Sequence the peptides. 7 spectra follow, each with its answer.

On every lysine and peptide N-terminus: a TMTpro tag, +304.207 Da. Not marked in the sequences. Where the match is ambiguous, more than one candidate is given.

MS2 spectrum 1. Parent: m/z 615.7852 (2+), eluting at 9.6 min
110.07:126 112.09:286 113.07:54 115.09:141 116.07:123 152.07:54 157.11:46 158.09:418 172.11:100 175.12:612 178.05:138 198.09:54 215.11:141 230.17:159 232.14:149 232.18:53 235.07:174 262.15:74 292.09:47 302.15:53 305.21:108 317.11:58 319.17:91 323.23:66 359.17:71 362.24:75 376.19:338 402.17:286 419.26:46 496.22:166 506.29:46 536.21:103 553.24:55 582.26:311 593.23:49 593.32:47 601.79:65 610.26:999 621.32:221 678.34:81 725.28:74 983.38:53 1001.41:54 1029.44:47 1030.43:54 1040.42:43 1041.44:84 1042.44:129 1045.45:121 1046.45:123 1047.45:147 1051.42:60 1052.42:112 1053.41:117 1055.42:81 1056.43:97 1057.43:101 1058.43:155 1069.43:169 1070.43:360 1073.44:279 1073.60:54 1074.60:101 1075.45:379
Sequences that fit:
1. GGSYM[Oxidation]CHR [95%]
Elemental formula: C44[13C]7H80N14[15N]2O15S2
Organism: Homo sapiens
Precursor neutral mass: 1229.556 Da
Peak annotations:
110.07 126 imm(H)
112.09 286 imm(R-NH3)
113.07 54 ?
115.09 141 ?
116.07 123 ?
152.07 54 ?
157.11 46 y1-H2O
158.09 418 y1-NH3
172.11 100 ?
175.12 612 y1
178.05 138 ?
198.09 54 ?
215.11 141 ?
230.17 159 ?
232.14 149 ?
232.18 53 ?
235.07 174 ?
262.15 74 ?
292.09 47 ?
302.15 53 ?
305.21 108 tag ion
317.11 58 ?
319.17 91 ?
323.23 66 ?
359.17 71 ?
362.24 75 b1
376.19 338 ?
402.17 286 ?
419.26 46 b2
496.22 166 ?
506.29 46 b3
536.21 103 ?
553.24 55 ?
582.26 311 ?
593.23 49 ?
593.32 47 ?
601.79 65 ?
610.26 999 ?
621.32 221 ?
678.34 81 ?
725.28 74 y5
983.38 53 ?
1001.41 54 ?
1029.44 47 ?
1030.43 54 ?
1040.42 43 ?
1041.44 84 ?
1042.44 129 ?
1045.45 121 ?
1046.45 123 ?
1047.45 147 ?
1051.42 60 ?
1052.42 112 ?
1053.41 117 ?
1055.42 81 ?
1056.43 97 ?
1057.43 101 ?
1058.43 155 ?
1069.43 169 ?
1070.43 360 ?
1073.44 279 ?
1073.60 54 ?
1074.60 101 ?
1075.45 379 ?

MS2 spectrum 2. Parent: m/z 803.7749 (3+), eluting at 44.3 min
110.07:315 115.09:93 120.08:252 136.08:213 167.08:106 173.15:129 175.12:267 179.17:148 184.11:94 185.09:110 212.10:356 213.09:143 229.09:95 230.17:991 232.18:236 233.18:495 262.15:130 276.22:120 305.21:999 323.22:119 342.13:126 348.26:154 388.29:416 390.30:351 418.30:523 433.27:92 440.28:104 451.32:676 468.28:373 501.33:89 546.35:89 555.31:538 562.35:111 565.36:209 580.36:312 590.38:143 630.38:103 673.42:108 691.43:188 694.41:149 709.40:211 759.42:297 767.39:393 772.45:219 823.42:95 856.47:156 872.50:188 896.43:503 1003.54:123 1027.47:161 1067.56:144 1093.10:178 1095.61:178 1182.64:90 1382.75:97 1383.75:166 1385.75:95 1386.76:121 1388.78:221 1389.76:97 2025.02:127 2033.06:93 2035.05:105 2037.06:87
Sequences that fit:
1. LM[Oxidation]EEIMSEKENK [85%]
2. none of these [15%]
Elemental formula: C85[13C]21H180N18[15N]6O33S2
Organism: Homo sapiens
Precursor neutral mass: 2408.303 Da
Peak annotations:
110.07 315 ?
115.09 93 ?
120.08 252 ?
136.08 213 ?
167.08 106 ?
173.15 129 ?
175.12 267 ?
179.17 148 ?
184.11 94 ?
185.09 110 ?
212.10 356 ?
213.09 143 ?
229.09 95 ?
230.17 991 ?
232.18 236 ?
233.18 495 ?
262.15 130 ?
276.22 120 ?
305.21 999 tag ion
323.22 119 ?
342.13 126 ?
348.26 154 ?
388.29 416 ?
390.30 351 a1
418.30 523 b1
433.27 92 ?
440.28 104 ?
451.32 676 y1
468.28 373 ?
501.33 89 b2-CH4SO
546.35 89 ?
555.31 538 ?
562.35 111 ?
565.36 209 y2
580.36 312 ?
590.38 143 ?
630.38 103 b3-CH4SO
673.42 108 ?
691.43 188 ?
694.41 149 y3
709.40 211 ?
759.42 297 b4-CH4SO
767.39 393 ?
772.45 219 ?
823.42 95 b4
856.47 156 ?
872.50 188 b5-CH4SO
896.43 503 ?
1003.54 123 b6-CH4SO
1027.47 161 ?
1067.56 144 ?
1093.10 178 ?
1095.61 178 ?
1182.64 90 ?
1382.75 97 ?
1383.75 166 ?
1385.75 95 ?
1386.76 121 ?
1388.78 221 ?
1389.76 97 ?
2025.02 127 ?
2033.06 93 ?
2035.05 105 ?
2037.06 87 ?

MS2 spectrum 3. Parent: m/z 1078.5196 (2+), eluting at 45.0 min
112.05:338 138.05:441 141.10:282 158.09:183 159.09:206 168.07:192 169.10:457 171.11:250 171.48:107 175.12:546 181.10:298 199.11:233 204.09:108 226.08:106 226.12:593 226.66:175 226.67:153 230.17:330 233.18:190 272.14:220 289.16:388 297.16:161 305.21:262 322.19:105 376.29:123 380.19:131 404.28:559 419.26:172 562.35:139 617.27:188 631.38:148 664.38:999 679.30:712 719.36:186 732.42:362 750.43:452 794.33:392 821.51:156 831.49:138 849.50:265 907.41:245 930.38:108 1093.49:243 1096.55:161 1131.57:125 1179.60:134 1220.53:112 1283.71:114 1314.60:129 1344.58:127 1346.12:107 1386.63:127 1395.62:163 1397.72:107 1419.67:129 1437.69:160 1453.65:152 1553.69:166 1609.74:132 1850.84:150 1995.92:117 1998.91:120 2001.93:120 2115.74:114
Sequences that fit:
1. NQGDEEGTEIDTLQFR [90%]
Elemental formula: C84[13C]7H143N23[15N]2O35
Organism: Homo sapiens
Precursor neutral mass: 2155.025 Da
Peak annotations:
112.05 338 ?
138.05 441 ?
141.10 282 ?
158.09 183 y1-NH3
159.09 206 ?
168.07 192 ?
169.10 457 ?
171.11 250 ?
171.48 107 ?
175.12 546 y1
181.10 298 ?
199.11 233 ?
204.09 108 ?
226.08 106 ?
226.12 593 ?
226.66 175 ?
226.67 153 ?
230.17 330 ?
233.18 190 ?
272.14 220 ?
289.16 388 ?
297.16 161 ?
305.21 262 tag ion
322.19 105 y2
376.29 123 ?
380.19 131 ?
404.28 559 ?
419.26 172 b1
562.35 139 ?
617.27 188 ?
631.38 148 ?
664.38 999 y5
679.30 712 ?
719.36 186 b4
732.42 362 ?
750.43 452 ?
794.33 392 ?
821.51 156 ?
831.49 138 ?
849.50 265 ?
907.41 245 ?
930.38 108 ?
1093.49 243 ?
1096.55 161 ?
1131.57 125 ?
1179.60 134 y10
1220.53 112 ?
1283.71 114 ?
1314.60 129 ?
1344.58 127 ?
1346.12 107 ?
1386.63 127 ?
1395.62 163 ?
1397.72 107 ?
1419.67 129 y12-H2O
1437.69 160 y12
1453.65 152 ?
1553.69 166 ?
1609.74 132 y14
1850.84 150 ?
1995.92 117 ?
1998.91 120 ?
2001.93 120 ?
2115.74 114 ?

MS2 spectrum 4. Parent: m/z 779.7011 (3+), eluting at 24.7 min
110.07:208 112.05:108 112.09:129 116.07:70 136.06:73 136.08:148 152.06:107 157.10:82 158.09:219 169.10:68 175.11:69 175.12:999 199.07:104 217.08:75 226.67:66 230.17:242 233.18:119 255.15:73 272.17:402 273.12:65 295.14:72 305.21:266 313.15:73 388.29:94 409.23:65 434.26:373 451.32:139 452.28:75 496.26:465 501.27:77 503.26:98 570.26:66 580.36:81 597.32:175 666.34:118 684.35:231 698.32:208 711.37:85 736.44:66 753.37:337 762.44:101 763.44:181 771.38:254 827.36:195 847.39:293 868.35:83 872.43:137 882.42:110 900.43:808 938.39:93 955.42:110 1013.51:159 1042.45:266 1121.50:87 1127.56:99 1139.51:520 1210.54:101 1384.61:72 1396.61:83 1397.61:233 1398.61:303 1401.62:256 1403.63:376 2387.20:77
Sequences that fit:
1. EYSSELNAPSQESDSHPR [99%]
Elemental formula: C91[13C]7H150N26[15N]2O38
Organism: Homo sapiens
Precursor neutral mass: 2336.081 Da
Peak annotations:
110.07 208 imm(H)
112.05 108 ?
112.09 129 imm(R-NH3)
116.07 70 ?
136.06 73 ?
136.08 148 imm(Y)
152.06 107 ?
157.10 82 ?
158.09 219 y1-NH3
169.10 68 AP internal
175.11 69 ?
175.12 999 y1
199.07 104 SE-H2O internal
217.08 75 SE internal
226.67 66 ?
230.17 242 ?
233.18 119 ?
255.15 73 y2-NH3
272.17 402 y2
273.12 65 ?
295.14 72 PSQ-H2O internal
305.21 266 tag ion
313.15 73 PSQ internal
388.29 94 ?
409.23 65 y3
434.26 373 b1
451.32 139 ?
452.28 75 ?
496.26 465 y4
501.27 77 ?
503.26 98 ?
570.26 66 y10++
580.36 81 ?
597.32 175 b2
666.34 118 b3-H2O
684.35 231 b3
698.32 208 y6
711.37 85 ?
736.44 66 ?
753.37 337 b4-H2O
762.44 101 ?
763.44 181 ?
771.38 254 b4
827.36 195 y7
847.39 293 ?
868.35 83 ?
872.43 137 a5
882.42 110 b5-H2O
900.43 808 b5
938.39 93 y8-NH3
955.42 110 y8
1013.51 159 b6
1042.45 266 y9
1121.50 87 y10-H2O
1127.56 99 b7
1139.51 520 y10
1210.54 101 y11
1384.61 72 ?
1396.61 83 ?
1397.61 233 ?
1398.61 303 ?
1401.62 256 ?
1403.63 376 ?
2387.20 77 ?

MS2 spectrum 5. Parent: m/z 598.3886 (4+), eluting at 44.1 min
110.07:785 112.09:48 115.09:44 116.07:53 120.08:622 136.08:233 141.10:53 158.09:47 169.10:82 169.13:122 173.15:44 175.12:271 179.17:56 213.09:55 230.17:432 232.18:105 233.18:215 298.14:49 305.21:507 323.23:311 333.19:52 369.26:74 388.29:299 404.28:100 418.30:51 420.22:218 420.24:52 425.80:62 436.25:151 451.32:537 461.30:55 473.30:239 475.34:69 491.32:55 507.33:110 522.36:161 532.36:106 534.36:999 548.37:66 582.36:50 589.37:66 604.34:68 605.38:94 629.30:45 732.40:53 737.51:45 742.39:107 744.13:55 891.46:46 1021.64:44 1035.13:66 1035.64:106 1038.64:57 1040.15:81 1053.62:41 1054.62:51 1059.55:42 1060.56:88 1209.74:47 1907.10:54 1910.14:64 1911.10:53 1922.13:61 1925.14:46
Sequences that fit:
1. KLMLDLNKAK [90%]
Elemental formula: C84[13C]28H196N18[15N]8O26S
Organism: Homo sapiens
Precursor neutral mass: 2389.525 Da
Peak annotations:
110.07 785 ?
112.09 48 ?
115.09 44 ?
116.07 53 ?
120.08 622 ?
136.08 233 ?
141.10 53 ?
158.09 47 ?
169.10 82 ?
169.13 122 ?
173.15 44 ?
175.12 271 ?
179.17 56 ?
213.09 55 ?
230.17 432 ?
232.18 105 ?
233.18 215 ?
298.14 49 ?
305.21 507 tag ion
323.23 311 ?
333.19 52 ?
369.26 74 b1++
388.29 299 ?
404.28 100 ?
418.30 51 ?
420.22 218 ?
420.24 52 ?
425.80 62 b2++
436.25 151 ?
451.32 537 y1
461.30 55 ?
473.30 239 ?
475.34 69 ?
491.32 55 b3++
507.33 110 ?
522.36 161 y2
532.36 106 ?
534.36 999 ?
548.37 66 ?
582.36 50 ?
589.37 66 ?
604.34 68 ?
605.38 94 b5++
629.30 45 ?
732.40 53 ?
737.51 45 b1
742.39 107 ?
744.13 55 ?
891.46 46 ?
1021.64 44 ?
1035.13 66 ?
1035.64 106 ?
1038.64 57 ?
1040.15 81 ?
1053.62 41 ?
1054.62 51 ?
1059.55 42 ?
1060.56 88 ?
1209.74 47 b5
1907.10 54 ?
1910.14 64 ?
1911.10 53 ?
1922.13 61 ?
1925.14 46 ?

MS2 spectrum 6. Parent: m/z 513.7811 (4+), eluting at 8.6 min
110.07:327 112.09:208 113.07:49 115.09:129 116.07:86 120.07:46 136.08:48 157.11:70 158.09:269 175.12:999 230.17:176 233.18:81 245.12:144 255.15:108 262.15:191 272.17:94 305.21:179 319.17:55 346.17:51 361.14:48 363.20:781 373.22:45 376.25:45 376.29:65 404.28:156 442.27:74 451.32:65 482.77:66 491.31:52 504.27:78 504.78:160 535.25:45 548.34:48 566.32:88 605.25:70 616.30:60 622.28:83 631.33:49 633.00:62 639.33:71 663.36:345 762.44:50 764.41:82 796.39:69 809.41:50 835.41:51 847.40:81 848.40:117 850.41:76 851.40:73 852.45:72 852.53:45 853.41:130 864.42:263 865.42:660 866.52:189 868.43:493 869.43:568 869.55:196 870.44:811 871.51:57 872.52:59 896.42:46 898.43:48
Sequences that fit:
1. NEGNRKENETPR [90%]
Elemental formula: C72[13C]14H144N24[15N]4O29
Organism: Homo sapiens
Precursor neutral mass: 2051.095 Da
Peak annotations:
110.07 327 ?
112.09 208 imm(R-NH3)
113.07 49 ?
115.09 129 ?
116.07 86 ?
120.07 46 ?
136.08 48 ?
157.11 70 y1-H2O
158.09 269 y1-NH3
175.12 999 y1
230.17 176 ?
233.18 81 ?
245.12 144 ?
255.15 108 y2-NH3
262.15 191 ?
272.17 94 y2
305.21 179 tag ion
319.17 55 ?
346.17 51 ?
361.14 48 ?
363.20 781 ?
373.22 45 y3
376.25 45 ?
376.29 65 ?
404.28 156 ?
442.27 74 ?
451.32 65 ?
482.77 66 ?
491.31 52 ?
504.27 78 ?
504.78 160 ?
535.25 45 ?
548.34 48 ?
566.32 88 ?
605.25 70 ?
616.30 60 y5
622.28 83 ?
631.33 49 ?
633.00 62 ?
639.33 71 ?
663.36 345 ?
762.44 50 ?
764.41 82 ?
796.39 69 ?
809.41 50 ?
835.41 51 ?
847.40 81 ?
848.40 117 ?
850.41 76 ?
851.40 73 ?
852.45 72 ?
852.53 45 ?
853.41 130 ?
864.42 263 ?
865.42 660 ?
866.52 189 ?
868.43 493 ?
869.43 568 ?
869.55 196 ?
870.44 811 ?
871.51 57 ?
872.52 59 ?
896.42 46 ?
898.43 48 ?

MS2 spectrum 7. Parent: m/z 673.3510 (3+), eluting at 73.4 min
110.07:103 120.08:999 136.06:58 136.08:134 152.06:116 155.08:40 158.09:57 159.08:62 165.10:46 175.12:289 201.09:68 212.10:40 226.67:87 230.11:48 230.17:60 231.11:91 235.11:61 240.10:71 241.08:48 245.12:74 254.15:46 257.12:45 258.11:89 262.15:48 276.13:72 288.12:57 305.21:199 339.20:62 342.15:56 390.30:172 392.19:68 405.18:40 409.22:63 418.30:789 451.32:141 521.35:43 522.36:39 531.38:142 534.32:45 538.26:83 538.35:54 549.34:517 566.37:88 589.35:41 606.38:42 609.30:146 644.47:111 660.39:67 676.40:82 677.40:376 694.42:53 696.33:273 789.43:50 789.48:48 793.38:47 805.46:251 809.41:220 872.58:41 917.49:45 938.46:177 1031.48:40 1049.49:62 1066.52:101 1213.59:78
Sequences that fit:
1. IMQQFQELSAEFSR [99%]
Elemental formula: C83[13C]7H141N21[15N]2O27S
Organism: Homo sapiens
Precursor neutral mass: 2017.031 Da
Peak annotations:
110.07 103 ?
120.08 999 imm(F)
136.06 58 ?
136.08 134 ?
152.06 116 ?
155.08 40 ?
158.09 57 y1-NH3
159.08 62 SA internal
165.10 46 ?
175.12 289 y1
201.09 68 AE internal
212.10 40 ?
226.67 87 ?
230.11 48 QE-CO internal
230.17 60 ?
231.11 91 ?
235.11 61 FS internal
240.10 71 QE-H2O internal
241.08 48 ?
245.12 74 y2-NH3
254.15 46 ?
257.12 45 QQ internal
258.11 89 QE internal
262.15 48 y2
276.13 72 QF internal
288.12 57 SAE internal
305.21 199 tag ion
339.20 62 ?
342.15 56 ?
390.30 172 a1
392.19 68 y3-NH3
405.18 40 FQE internal
409.22 63 y3
418.30 789 b1
451.32 141 ?
521.35 43 a2
522.36 39 ?
531.38 142 ?
534.32 45 ?
538.26 83 y4
538.35 54 ?
549.34 517 b2
566.37 88 ?
589.35 41 ?
606.38 42 ?
609.30 146 y5
644.47 111 ?
660.39 67 ?
676.40 82 ?
677.40 376 b3
694.42 53 ?
696.33 273 y6
789.43 50 ?
789.48 48 ?
793.38 47 ?
805.46 251 b4
809.41 220 y7
872.58 41 ?
917.49 45 ?
938.46 177 y8
1031.48 40 ?
1049.49 62 y9-NH3
1066.52 101 y9
1213.59 78 y10

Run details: Origin (species): Homo sapiens. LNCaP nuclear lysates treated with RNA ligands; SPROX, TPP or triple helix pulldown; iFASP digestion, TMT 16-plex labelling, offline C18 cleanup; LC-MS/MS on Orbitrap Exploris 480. Sample details: strain: LNCaP; material: nuclear lysate. The sample was digested using trypsin. Instrument = Orbitrap Exploris 480; fragmentation = HCD.